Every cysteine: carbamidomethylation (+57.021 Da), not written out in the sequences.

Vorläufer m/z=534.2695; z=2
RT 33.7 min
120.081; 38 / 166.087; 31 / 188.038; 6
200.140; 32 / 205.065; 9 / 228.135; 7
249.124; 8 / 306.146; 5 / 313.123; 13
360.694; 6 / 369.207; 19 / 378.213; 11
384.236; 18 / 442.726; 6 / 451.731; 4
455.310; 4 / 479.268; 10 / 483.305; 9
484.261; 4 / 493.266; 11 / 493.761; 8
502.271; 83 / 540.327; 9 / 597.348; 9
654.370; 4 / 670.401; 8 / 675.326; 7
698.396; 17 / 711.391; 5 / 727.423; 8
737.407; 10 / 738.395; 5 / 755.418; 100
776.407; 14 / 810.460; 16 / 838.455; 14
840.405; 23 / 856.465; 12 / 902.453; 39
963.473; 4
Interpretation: NIRVGGTGM(ox)F
Conf.: 99%
Other candidates: n/a
Modifications: oxidation on M9
Molecular formula: C45H74N14O14S
Explained intensity: 86%
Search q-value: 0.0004
Protein match: Uromodulin (UMOD, P07911)
Residues: 447-456
Taxon: Homo sapiens
Fragment ions: 755.418 is b8, 502.271 is precursor-64^2, 902.453 is b9, 120.081 is immonium F, 200.140 is a2, 166.087 is y1, 840.405 is y8, 369.207 is b8-18^2, 384.236 is b3, 698.396 is b7, 776.407 is y8-64, 838.455 is b9-64, 313.123 is y2, 378.213 is b8^2, 737.407 is b8-18, 597.348 is b6, 205.065 is internal GM(ox), 540.327 is b5, 483.305 is b4, 249.124 is y2-64, 670.401 is a7, 727.423 is a8, 228.135 is b2, 442.726 is b9-18^2, 306.146 is y3-64, 738.395 is b8-17, 451.731 is b9^2, 455.310 is a4

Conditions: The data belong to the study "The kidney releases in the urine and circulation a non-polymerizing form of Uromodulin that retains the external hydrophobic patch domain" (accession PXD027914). organism=Homo sapiens. Recorded for this sample: method: Orbitrap Fusion Lumos, chymotrypsin digest, EThcD. For digestion, chymotrypsin was used. Acquired with HCD fragmentation.